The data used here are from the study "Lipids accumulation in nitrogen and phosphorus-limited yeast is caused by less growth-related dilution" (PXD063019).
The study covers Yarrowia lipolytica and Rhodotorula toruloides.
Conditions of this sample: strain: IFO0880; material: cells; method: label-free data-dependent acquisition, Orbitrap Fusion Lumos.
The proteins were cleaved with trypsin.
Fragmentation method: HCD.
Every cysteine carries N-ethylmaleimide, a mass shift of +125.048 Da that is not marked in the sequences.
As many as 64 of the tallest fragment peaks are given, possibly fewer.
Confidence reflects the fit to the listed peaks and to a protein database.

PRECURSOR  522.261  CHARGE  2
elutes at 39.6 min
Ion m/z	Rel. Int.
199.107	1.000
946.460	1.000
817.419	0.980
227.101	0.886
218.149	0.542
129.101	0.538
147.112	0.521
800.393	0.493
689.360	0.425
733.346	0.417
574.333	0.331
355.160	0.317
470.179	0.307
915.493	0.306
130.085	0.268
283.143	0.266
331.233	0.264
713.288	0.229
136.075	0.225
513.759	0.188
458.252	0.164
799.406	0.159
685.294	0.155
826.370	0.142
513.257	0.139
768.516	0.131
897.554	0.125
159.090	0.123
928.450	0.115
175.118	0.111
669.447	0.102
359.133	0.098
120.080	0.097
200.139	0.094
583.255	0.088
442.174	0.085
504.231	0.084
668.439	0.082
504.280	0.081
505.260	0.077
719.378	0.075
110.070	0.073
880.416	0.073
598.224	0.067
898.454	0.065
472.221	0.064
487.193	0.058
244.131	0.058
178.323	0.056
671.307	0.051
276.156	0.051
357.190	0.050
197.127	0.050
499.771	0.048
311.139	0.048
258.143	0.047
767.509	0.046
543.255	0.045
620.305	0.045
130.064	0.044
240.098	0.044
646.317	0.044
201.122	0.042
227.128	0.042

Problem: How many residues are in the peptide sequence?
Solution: It has 9 residues.

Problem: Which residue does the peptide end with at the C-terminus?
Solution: That is lysine (K).

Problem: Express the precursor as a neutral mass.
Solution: Take the m/z, subtract 1.00728, multiply what remains by 2, and you get 1042.507 Da.

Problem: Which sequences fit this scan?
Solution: PEQDGWLAK
P(correct): 0.99
Also possible: n/a

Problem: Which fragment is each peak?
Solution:
129.101	y1-H2O
130.085	y1-NH3
147.112	y1
159.090	W immonium
199.107	a2
200.139	y2-H2O
201.122	y2-NH3
218.149	y2
227.101	b2
331.233	y3
355.160	b3
357.190	int GWL
359.133	int DGW
472.221	int DGWL
487.193	int QDGW
513.257	prec-H2O 2+
574.333	y5
685.294	a6
689.360	y6
713.288	b6
799.406	y7-H2O
800.393	y7-NH3
817.419	y7
826.370	b7
928.450	y8-H2O
946.460	y8

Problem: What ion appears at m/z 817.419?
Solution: The identity of the m/z 817.419 peak is y7: the last 7 residues (QDGWLAK), charge 1+.

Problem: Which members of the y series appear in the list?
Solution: y1, y2, y3, y5, y6, y7 and y8.

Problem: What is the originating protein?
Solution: Glycine cleavage system H protein (Rt10032_c08g3513, A0A511KI00, Rhodotorula toruloides), residues 126 to 134; the same sequence is also encoded elsewhere (other genes: 2).